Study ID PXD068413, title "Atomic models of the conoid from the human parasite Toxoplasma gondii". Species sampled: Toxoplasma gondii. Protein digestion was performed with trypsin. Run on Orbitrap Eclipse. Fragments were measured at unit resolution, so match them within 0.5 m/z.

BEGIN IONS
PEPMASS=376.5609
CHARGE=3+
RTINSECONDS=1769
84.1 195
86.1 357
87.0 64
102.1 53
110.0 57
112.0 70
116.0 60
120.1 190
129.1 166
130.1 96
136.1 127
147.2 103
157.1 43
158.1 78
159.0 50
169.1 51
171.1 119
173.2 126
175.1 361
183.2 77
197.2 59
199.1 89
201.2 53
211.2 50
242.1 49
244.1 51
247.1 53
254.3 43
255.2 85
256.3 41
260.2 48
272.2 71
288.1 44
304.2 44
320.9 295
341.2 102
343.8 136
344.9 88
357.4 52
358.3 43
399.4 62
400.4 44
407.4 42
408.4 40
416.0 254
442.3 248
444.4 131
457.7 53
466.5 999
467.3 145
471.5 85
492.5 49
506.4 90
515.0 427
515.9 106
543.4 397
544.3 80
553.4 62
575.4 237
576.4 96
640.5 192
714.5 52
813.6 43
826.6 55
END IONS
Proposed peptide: EAAGLVVDLIK
Confidence: near certain, 98%
Modified residues: none
Error: +1.0 ppm
Intensity explained: 25%
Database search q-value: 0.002
Source protein: RuvB-like helicase (TGME49_219590, A0A125YW15)
Position in protein: 84-94
Neutral mass: 1126.661 Da
Stretches of unproven order: E1-A2, G4-L5, D8-L9
Peak labels:
  86.1 imm L/I
  102.1 a1
  129.1 y1-H2O
  147.2 y1
  173.2 a2
  183.2 b2-H2O
  201.2 b2
  244.1 a3
  260.2 y2
  272.2 b3
  320.9 b7++
  343.8 y6++
  442.3 b5
  640.5 b7